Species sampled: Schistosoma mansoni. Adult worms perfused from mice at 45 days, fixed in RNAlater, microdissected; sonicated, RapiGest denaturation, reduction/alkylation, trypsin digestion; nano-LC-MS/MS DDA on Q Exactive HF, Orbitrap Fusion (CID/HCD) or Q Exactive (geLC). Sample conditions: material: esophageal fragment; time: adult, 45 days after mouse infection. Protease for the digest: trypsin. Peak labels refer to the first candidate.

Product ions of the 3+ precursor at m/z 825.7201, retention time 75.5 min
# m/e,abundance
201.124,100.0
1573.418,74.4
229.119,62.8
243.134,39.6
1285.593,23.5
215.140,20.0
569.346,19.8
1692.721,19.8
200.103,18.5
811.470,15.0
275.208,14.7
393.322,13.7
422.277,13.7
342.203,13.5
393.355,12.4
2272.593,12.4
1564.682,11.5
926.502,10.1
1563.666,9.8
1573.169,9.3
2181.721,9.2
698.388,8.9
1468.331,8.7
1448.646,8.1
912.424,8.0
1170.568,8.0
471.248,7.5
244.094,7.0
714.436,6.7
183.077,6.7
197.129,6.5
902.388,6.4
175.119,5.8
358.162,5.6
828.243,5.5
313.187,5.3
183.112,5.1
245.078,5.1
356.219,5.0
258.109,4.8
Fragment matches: 200.103 internal AQ; 201.124 a2; 215.140 internal LE-CO; 229.119 b2; 243.134 internal LE; 245.078 internal ED; 258.109 internal QE; 275.208 y2; 313.187 internal LAQ; 342.203 b3; 356.219 internal LLE; 358.162 internal DLE; 422.277 y3; 471.248 b4; 569.346 y4; 698.388 y5; 811.470 y6; 902.388 y14-NH3++; 926.502 y7; 1170.568 y9; 1285.593 y10; 1448.646 y11; 1692.721 y13
Matches:
#1 DLLELAQEDYDEDDLEFFKK (confidence 99%)
Calculated mass: 2474.1377 Da; Precursor mass error: +0.3 ppm; Share of listed intensity explained: 67%; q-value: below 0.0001; Protein: Calbindin-32, putative (A0A3Q0KMU9); Position in protein: 245-264; Taxon: Schistosoma mansoni; Measured neutral mass: 2474.138 Da